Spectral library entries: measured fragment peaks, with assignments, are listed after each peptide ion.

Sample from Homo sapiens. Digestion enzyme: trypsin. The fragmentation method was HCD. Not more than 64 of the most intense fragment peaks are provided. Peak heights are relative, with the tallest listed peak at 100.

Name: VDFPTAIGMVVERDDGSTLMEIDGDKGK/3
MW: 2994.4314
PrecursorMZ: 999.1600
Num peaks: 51
120.08 68 imm. F
120.09 4
129.10 8 y1-H2O
136.08 13
145.94 5
171.11 9 internal-IG
181.10 7 internal-PT-H2O
184.61 7
199.11 9 internal-PT
204.14 6 y2
215.10 14 b2
221.30 6
250.58 7
252.14 9 internal-PTA-H2O
270.15 11 internal-PTA
306.38 7
320.89 8
332.23 16 y3
355.24 11
377.12 13
383.23 8 internal-PTAI
447.26 8 y4
476.19 11
484.30 10
498.29 9
504.28 35 y5
556.44 10
577.31 34
619.31 11 y6
730.88 9
732.39 9 y7
861.44 10 y8
878.77 43 y25+++
903.42 10
928.13 41
928.81 13
992.48 12 y9
1016.49 14
1098.03 13 y20++
1126.55 100 y21++
1126.80 14
1168.12 10
1183.07 34 y22++
1183.58 67 y22++ 13C
1218.60 11 y23++
1219.09 27
1269.14 13 y24++
1269.62 17
1317.65 70 y25++
1350.66 16 y13
2869.72 12
Est. probability: 99%

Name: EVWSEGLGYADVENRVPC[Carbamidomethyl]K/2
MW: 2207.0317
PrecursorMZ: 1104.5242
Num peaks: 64
129.10 4 y1-H2O
130.07 4
145.05 5
147.11 13 y1
159.09 57 imm. W
201.12 13 a2
204.09 5
229.12 10 b2
258.09 15 internal-PC[Carbamidomethyl]
307.15 5 y2
385.15 5
397.19 14 b3-H2O
404.20 100 y3
415.20 10 b3
460.18 5 internal-WSEG
466.21 6
502.23 5 b4
503.27 6 y4
613.26 5 b5-H2O
659.37 10 y5
688.30 14 b6
773.41 16 y6
783.37 5 b7-H2O
789.39 17 y14++
801.38 4 b7
812.41 5
858.40 4 b8
864.94 12
889.42 4
897.43 13 y16++
902.46 19 y7
903.45 10
949.15 7
949.79 4
981.97 5 y17-NH3++
982.43 5
990.47 41 y17++
1001.52 30 y8
1004.48 4
1010.51 10
1014.77 19
1015.02 36
1015.26 56
1015.98 4
1021.46 10 b9
1040.50 6
1087.03 6
1095.52 37 parent-H2O++
1096.02 62 parent-NH3++
1116.54 17 y9
1187.59 36 y10
1207.53 4 b11
1294.65 15
1350.64 17 y11
1407.67 53 y12
1409.67 15
1521.77 6
1577.78 26 y14
1579.73 8
1706.81 11 y15
1776.82 5 y16-NH3
1794.86 4
1804.85 18 b16
1805.86 22 b16 13C
Est. probability: 99%

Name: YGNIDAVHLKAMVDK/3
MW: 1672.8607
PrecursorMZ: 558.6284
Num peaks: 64
102.06 4
110.07 15 imm. H
119.05 5
120.08 10
129.10 15 y1-H2O
130.09 11 y1-NH3
136.08 100 imm. Y
147.04 5
147.11 19 y1
148.06 3
148.08 5
172.07 5 internal-GN
185.17 6
193.10 7 a2
199.18 3
200.14 8 internal-KA
201.12 24 internal-ID-CO
215.14 3
221.09 13 b2
228.13 3 internal-NI
229.12 6 internal-ID
251.15 4 internal-HL
262.14 12 y2
335.14 9 b3
361.21 3 y3
420.22 3
466.76 3
471.27 9 y8++
492.25 4 y4
518.24 3
520.80 3 y9++
537.98 3
553.29 3
556.32 8 y10++
563.29 5 y5
585.32 3
610.77 5
613.83 18 y11++
631.32 3
640.33 2
643.29 4
670.38 10 y12++
675.28 5
680.40 3
682.86 3
691.38 6 y6
692.83 5
722.37 3
724.83 9
727.39 11 y13++
730.41 5
732.84 6
738.38 2
742.35 2
744.40 4
747.40 7 y14-NH3++
747.89 5
755.90 25 y14++
789.36 2
804.47 7 y7
805.46 3
820.42 3
941.52 10 y8
1040.58 2
Est. probability: 99%